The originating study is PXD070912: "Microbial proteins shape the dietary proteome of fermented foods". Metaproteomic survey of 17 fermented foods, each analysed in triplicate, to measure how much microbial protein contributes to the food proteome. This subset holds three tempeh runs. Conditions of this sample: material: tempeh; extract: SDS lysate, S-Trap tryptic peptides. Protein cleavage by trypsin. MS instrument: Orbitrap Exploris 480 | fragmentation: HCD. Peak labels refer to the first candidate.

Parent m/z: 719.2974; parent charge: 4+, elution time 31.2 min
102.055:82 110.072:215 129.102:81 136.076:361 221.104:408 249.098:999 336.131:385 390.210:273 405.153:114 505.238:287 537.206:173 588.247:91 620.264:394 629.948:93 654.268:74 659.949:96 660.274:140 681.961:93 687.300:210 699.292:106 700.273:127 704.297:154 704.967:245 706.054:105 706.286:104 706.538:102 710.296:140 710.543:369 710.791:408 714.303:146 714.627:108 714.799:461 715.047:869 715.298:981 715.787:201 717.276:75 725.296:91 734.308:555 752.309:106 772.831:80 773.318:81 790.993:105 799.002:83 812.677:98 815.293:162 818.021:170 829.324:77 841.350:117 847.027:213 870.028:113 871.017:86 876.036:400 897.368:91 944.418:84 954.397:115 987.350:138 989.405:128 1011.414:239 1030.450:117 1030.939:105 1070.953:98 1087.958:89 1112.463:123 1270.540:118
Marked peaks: 390.210 (y(3) +TNR) | 505.238 (y(4) +D) | 620.264 (y(5) +D) | 734.308 (y(6) +N) | 897.368 (y(7) +Y) | 954.397 (y(8) +G) | 1011.414 (y(9) +G) | 1112.463 (y(10) +T) | 1270.540 (y(12) +GT) | 704.297 (y(13)++ +H) | 772.831 (y(14)++ +H) | 944.418 (y(17)++ +TNK) | 629.948 (y(17)+++) | 1030.450 (y(19)++ +GD) | 687.300 (y(19)+++) | 1087.958 (y(20)++ +D) | 799.002 (y(22)+++ +GY) | 818.021 (y(23)+++ +G) | 847.027 (y(24)+++ +S) | 876.036 (y(25)+++ +S) | 249.098 (b(2) +[Gln->pyro-Glu]-QH) | 336.131 (b(3) +S) | 537.206 (b(6) +SGG) | 700.273 (b(7) +Y) | 815.293 (b(8) +D) | 987.350 (b(10) +GD) | 588.247 (b(17)+++) | 989.405 (b(20)++ +TGG) | 659.949 (b(20)+++) | 1070.953 (b(21)++ +Y) | 714.303 (b(21)+++) | 752.309 (b(22)+++ +N) | 717.276 (y(6)-NH3) | 405.153 (b(4)-H2O) | 725.296 (b(14)-H2O++) | 221.104 (a(2)) | 714.799 (prec-H2O++++) | 715.047 (prec-NH3++++) | 110.072 (H immonium) | 136.076 (Y immonium) | 715.298 (prec-NH3++++ 13C)
Leading candidate: [Gln->pyro-Glu]-QHSSGGYDGDTNKHHGTTGGYNDDTNR (99%)
Mods: cyclisation to pyroglutamate on the N-terminus; Elemental formula: C115H164N40O48; Calculated mass: 2873.1622 Da; Intensity explained: 76%; Cleavages seen: 19 of 26; Order not fixed by the main ion series: Q1-H2, G9-D10, T11-K13, G16-T17, T25-R27